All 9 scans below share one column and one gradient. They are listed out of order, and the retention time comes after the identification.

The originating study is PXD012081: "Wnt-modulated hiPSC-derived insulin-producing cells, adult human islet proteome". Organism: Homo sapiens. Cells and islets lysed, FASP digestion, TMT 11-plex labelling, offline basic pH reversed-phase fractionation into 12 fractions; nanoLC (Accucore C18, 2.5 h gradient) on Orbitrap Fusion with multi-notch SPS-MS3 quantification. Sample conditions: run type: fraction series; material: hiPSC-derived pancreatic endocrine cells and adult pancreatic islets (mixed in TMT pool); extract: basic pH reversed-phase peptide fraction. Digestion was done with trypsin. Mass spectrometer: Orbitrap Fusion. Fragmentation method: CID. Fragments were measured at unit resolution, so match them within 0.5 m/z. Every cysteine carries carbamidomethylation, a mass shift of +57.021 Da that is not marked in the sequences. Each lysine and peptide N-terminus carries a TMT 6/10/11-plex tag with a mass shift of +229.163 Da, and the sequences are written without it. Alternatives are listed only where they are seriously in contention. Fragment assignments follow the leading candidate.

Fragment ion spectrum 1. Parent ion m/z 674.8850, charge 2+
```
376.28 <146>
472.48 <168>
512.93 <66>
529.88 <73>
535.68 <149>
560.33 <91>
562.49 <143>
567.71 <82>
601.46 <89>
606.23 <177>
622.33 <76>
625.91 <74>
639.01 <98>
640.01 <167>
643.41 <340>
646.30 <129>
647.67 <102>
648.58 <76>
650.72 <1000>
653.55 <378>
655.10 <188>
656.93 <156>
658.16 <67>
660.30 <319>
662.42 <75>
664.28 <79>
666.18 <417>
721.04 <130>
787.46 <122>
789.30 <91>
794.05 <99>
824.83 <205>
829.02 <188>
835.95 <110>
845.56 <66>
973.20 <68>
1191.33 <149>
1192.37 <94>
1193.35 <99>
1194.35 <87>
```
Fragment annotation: 376.28 (y1+ +K), 562.49 (y2+ +W), 789.30 (y4+ +NL), 560.33 (b3+ +NSE), 787.46 (b5+ +NL), 666.18 (precursor-H2O++)
Interpretation: NSENLWK
Match confidence: very likely
tR = 39.7 min

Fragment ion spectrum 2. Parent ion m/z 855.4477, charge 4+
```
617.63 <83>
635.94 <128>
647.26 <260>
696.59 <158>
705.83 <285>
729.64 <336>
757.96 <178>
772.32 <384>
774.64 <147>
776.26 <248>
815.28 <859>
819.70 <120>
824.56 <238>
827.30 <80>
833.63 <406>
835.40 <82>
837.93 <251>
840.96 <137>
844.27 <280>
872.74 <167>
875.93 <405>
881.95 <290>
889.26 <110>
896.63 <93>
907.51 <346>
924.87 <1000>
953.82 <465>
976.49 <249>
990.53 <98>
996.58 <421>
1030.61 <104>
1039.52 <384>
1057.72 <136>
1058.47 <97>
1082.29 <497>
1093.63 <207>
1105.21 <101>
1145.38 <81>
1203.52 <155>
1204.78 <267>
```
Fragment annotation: 647.26 (y5+), 776.26 (y6+ +E), 889.26 (y7+ +L), 976.49 (y8+ +S), 757.96 (y13++), 837.93 (y14++ +C), 635.94 (b14+++), 1058.47 (b16++ +PI), 1093.63 (b17++ +A), 729.64 (b17+++), 772.32 (b18+++ +Q), 815.28 (b19+++ +E), 844.27 (b20+++ +S), 881.95 (b21+++ +L), 924.87 (b22+++ +E), 953.82 (b23+++ +S), 996.58 (b24+++ +Q), 1039.52 (b25+++ +E), 1082.29 (b26+++ +Q)
Interpretation: RAPLRPEVPEIQECPIAQESLESQEQR
Match confidence: near certain
tR = 93.0 min

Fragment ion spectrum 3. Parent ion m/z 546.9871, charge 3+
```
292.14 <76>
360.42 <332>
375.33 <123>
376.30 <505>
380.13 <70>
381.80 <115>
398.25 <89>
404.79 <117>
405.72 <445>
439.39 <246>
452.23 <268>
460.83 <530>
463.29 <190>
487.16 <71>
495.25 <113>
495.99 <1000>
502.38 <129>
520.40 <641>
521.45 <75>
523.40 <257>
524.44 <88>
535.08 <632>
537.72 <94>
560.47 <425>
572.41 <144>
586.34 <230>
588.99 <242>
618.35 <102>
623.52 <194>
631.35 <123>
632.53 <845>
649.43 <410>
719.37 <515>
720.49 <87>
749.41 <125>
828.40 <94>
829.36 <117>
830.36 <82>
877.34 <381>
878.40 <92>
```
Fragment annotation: 376.30 (y1+ +K), 463.29 (y2+ +S), 520.40 (y3+ +G), 649.43 (y4+ +E), 381.80 (y5++ +I), 586.34 (b4+), 749.41 (b5+ +Y), 375.33 (b5++), 877.34 (b6+ +Q), 439.39 (b6++), 495.99 (b7++ +I), 560.47 (b8++ +E), 588.99 (b9++ +G), 632.53 (b10++ +S), 502.38 (y3-H2O+), 631.35 (y4-H2O+), 623.52 (b10-H2O++), 521.45 (y3+ iso1), 878.40 (b6+ iso1)
Interpretation: TGVVYQIEGSK
Match confidence: near certain
tR = 64.6 min

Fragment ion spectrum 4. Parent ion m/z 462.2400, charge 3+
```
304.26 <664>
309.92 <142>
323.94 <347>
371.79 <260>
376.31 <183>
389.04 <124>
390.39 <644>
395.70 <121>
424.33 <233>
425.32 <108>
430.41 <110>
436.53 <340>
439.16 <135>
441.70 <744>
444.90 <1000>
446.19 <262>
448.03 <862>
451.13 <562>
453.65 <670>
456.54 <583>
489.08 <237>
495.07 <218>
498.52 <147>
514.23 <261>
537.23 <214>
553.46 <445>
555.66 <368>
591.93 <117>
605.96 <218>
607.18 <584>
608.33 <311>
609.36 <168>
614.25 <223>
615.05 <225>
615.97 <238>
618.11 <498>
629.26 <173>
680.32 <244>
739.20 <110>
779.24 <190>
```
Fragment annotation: 390.39 (y3+ +NTR), 537.23 (y4+ +F), 739.20 (y6+ +MA), 323.94 (b3++ +RME), 498.52 (b6++ +MAF), 555.66 (b7++ +N), 605.96 (b8++ +T), 629.26 (b3-NH3+), 456.54 (precursor-H2O+++)
Interpretation: RMEMAFNTR
Match confidence: very likely
tR = 27.8 min

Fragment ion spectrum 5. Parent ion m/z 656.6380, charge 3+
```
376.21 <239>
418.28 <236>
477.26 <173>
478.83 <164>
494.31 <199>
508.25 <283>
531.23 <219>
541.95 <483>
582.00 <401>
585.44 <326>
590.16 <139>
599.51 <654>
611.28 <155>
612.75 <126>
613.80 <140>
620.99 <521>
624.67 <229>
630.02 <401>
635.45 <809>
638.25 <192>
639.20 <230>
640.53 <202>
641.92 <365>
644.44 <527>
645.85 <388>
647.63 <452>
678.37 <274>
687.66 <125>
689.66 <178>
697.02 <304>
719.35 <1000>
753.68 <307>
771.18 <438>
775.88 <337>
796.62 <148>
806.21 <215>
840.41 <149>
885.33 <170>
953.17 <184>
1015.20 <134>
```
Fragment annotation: 418.28 (y4+), 531.23 (y5+ +I), 678.37 (y6+ +F), 806.21 (y7+ +Q), 477.26 (y8++ +M[Oxidation]), 599.51 (y10++ +PF), 611.28 (b3+ +AYM[Oxidation]), 771.18 (b4+ +C), 582.00 (b7++ +PFM[Oxidation]), 645.85 (b8++ +Q), 719.35 (b9++ +F), 775.88 (b10++ +I), 840.41 (b11++ or a5+)
Interpretation: AYM[Oxidation]CPFM[Oxidation]QFIEGGR
Match confidence: near certain
tR = 114.4 min

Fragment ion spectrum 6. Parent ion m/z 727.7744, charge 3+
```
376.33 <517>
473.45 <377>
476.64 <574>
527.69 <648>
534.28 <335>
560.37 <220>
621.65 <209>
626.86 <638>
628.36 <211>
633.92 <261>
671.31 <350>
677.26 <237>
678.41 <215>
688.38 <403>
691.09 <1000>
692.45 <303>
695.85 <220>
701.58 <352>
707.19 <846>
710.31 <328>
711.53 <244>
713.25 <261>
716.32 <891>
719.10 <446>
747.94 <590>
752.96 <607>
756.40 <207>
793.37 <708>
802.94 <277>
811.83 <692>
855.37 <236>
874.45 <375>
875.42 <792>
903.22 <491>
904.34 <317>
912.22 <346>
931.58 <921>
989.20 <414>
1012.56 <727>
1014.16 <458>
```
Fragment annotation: 376.33 (y1+ +K), 473.45 (y2+ +P), 560.37 (y3+ +S), 688.38 (y4+ +Q), 527.69 (b8++), 633.92 (b10++ +VN), 691.09 (b11++ +N), 747.94 (b12++ +I), 811.83 (b13++ +Q), 855.37 (b14++ +S), 802.94 (b13-H2O++ or b13-NH3++)
Interpretation: RVLGILGDVNNIQSPK
Match confidence: near certain
tR = 124.2 min

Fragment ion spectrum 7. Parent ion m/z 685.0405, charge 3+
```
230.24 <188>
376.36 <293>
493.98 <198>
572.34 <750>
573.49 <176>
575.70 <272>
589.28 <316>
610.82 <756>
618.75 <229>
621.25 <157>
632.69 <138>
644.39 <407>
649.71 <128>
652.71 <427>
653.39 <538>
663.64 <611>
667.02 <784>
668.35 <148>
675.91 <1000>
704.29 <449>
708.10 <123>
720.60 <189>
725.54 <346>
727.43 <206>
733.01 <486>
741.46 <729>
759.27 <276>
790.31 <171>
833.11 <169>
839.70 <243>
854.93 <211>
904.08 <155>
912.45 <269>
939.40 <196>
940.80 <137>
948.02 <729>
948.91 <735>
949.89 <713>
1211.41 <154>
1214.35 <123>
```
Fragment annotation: 376.36 (y1+ +K), 572.34 (y3+ +PV), 493.98 (y5++ +GK), 575.70 (y6++ +Y), 610.82 (y7++ +A), 675.91 (y8++ +E), 733.01 (y9++ +D), 854.93 (y11++ +ED), 589.28 (b3+ +DED), 704.29 (b4+ +D), 833.11 (b5+ +E), 741.46 (b9++), 839.70 (b11++ +PV), 790.31 (y10++ or b10++), 573.49 (y3+ iso1)
Interpretation: DEDDEAYGKPVK
Match confidence: near certain
tR = 30.5 min

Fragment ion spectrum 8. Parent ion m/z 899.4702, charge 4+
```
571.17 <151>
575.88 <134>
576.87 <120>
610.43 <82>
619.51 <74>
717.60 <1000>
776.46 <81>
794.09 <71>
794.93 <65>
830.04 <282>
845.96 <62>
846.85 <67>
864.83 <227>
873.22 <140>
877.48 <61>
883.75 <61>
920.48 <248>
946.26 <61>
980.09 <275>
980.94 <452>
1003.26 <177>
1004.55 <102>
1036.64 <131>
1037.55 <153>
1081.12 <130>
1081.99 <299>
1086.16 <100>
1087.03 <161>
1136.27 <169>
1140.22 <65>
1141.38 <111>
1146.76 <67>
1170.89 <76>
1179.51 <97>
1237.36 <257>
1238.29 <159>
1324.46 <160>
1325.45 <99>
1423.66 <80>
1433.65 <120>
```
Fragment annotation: 575.88 (y5+), 946.26 (y9+), 1003.26 (y10+ +G), 1140.22 (y11+ +H), 1237.36 (y12+ +P), 1324.46 (y13+ +S), 1423.66 (y14+ +V), 1004.55 (y20++), 1081.99 (y22++ +PG), 1433.65 (b9+), 717.60 (b9++), 794.09 (b11++ +PG), 830.04 (b12++ +A), 873.22 (b13++ +S), 980.94 (b15++ +VD), 1087.03 (b17++ +IV), 1136.27 (b18++ +V), 1179.51 (b19++ +S), 883.75 (b22+++ +PHG), 1141.38 (b7-NH3+), 1238.29 (y12+ iso1), 1325.45 (y13+ iso1)
Interpretation: VKPSNSSCDPGASVDIVVSPHGGLTVSAQDR
Match confidence: near certain
tR = 95.7 min

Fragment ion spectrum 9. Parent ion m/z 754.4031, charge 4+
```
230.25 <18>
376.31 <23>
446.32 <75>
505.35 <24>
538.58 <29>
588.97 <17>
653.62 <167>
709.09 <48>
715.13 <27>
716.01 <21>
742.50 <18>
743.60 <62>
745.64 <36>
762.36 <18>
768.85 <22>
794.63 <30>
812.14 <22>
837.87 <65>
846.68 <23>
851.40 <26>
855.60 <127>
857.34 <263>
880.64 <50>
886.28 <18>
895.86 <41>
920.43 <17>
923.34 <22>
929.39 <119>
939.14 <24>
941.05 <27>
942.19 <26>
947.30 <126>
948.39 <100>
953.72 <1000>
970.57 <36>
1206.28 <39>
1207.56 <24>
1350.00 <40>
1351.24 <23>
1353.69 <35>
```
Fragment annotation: 376.31 (y1+ +K), 505.35 (y2+ +E), 762.36 (y4+ +QE), 812.14 (y10++), 970.57 (y13++ +TES), 857.34 (y17+++), 538.58 (b6++), 653.62 (b8++ or y7++), 855.60 (b12++ or y11++)
Interpretation: TDGSQKTESSTEGKEQEEK
Match confidence: near certain
tR = 17.5 min